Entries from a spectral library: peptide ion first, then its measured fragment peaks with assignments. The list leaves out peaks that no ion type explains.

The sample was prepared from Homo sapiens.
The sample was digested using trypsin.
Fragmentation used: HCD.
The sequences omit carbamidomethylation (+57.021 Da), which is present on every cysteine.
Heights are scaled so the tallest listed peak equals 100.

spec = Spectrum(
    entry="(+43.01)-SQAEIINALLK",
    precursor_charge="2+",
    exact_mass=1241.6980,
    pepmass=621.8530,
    peak_list={129.102: (28, "y1-H2O"), 130.086: (15, "y1-NH3"), 147.112: (31, "y1"), 201.087: (13, "int. AE"), 228.133: (16, "int. IN"), 241.092: (98, "b2-H2O"), 259.103: (54, "b2"), 260.196: (29, "y2"), 299.170: (44, "int. INA"), 313.114: (9, "b3-NH3"), 314.170: (13, "int. AEI"), 329.144: (8, "int. QAE"), 330.139: (56, "b3"), 373.279: (22, "y3"), 412.253: (37, "int. IINA"), 444.318: (19, "y4"), 459.181: (36, "b4"), 547.828: (17, "y10-H2O 2+"), 558.359: (55, "y5"), 671.441: (100, "y6"), 784.526: (76, "y7"), 870.434: (11, "b8"), 913.568: (78, "y8"), 984.605: (87, "y9")}
)
Assignment confidence: 99%

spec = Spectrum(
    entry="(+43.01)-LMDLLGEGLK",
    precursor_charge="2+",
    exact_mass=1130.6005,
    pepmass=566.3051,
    peak_list={129.102: (79, "a1"), 130.086: (9, "y1-NH3"), 147.112: (17, "y1"), 157.096: (60, "b1"), 187.070: (5, "int. GE"), 199.179: (5, "int. LL-CO"), 201.123: (10, "int. DL-CO"), 227.174: (4, "int. LL"), 229.117: (13, "int. DL"), 244.092: (9, "int. GEG"), 247.073: (13, "int. MD"), 260.196: (8, "y2"), 288.136: (10, "b2"), 300.153: (5, "int. LGE"), 317.217: (31, "y3"), 342.200: (11, "int. DLL"), 357.173: (9, "int. LGEG"), 360.157: (35, "int. MDL"), 399.221: (4, "int. DLLG"), 403.162: (38, "b3"), 428.246: (4, "y4-H2O"), 446.260: (11, "y4"), 473.242: (3, "int. MDLL"), 485.269: (3, "y5-H2O"), 503.280: (79, "y5"), 516.246: (11, "b4"), 616.367: (67, "y6"), 729.447: (31, "y7"), 826.470: (6, "y8-H2O"), 844.476: (100, "y8"), 975.513: (51, "y9")}
)
Assignment confidence: 99%

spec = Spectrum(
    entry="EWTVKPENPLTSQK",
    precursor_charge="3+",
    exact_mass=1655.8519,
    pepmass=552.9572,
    peak_list={101.071: (9, "immonium Q"), 129.103: (100, "y1-H2O"), 130.087: (14, "y1-NH3"), 147.113: (25, "y1"), 159.092: (13, "immonium W"), 258.145: (10, "y2-NH3"), 275.172: (7, "y2"), 288.135: (19, "a2"), 298.119: (16, "b2-H2O"), 337.198: (24, "y6 2+"), 341.146: (9, "int. PEN"), 362.204: (12, "y3"), 399.167: (14, "b3-H2O"), 463.252: (45, "y4"), 469.241: (8, "int. KPEN"), 507.268: (7, "y9 2+"), 562.802: (7, "y10-NH3 2+"), 571.315: (22, "y10 2+"), 576.336: (15, "y5"), 671.374: (9, "y12 2+"), 673.389: (39, "y6"), 852.426: (7, "b7-H2O"), 966.469: (12, "b8-H2O"), 1013.528: (40, "y9")}
)
Assignment confidence: 99%

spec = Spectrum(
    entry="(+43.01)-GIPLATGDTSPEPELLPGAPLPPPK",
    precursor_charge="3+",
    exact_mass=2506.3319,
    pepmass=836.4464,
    peak_list={129.102: (6, "y1-H2O"), 147.113: (5, "y1"), 214.117: (6, "b2"), 226.118: (8, "int. PGA"), 244.165: (9, "y2"), 282.180: (18, "int. PLA"), 311.170: (11, "b3"), 340.185: (20, "int. PEL"), 341.219: (14, "y3"), 383.226: (8, "int. PLAT"), 424.254: (9, "b4"), 436.256: (6, "int. PGAPL"), 437.261: (26, "y9 2+"), 438.269: (57, "y4"), 453.198: (6, "int. PEPE"), 453.269: (5, "int. PELL"), 495.291: (6, "b5"), 533.307: (7, "int. PGAPLP"), 555.274: (6, "int. PLATGD"), 566.283: (5, "int. PEPEL"), 648.407: (13, "y6"), 679.361: (5, "int. PEPELL"), 776.462: (9, "y8"), 873.515: (100, "y9"), 986.597: (11, "y10"), 1325.790: (8, "y13")}
)
Assignment confidence: 99%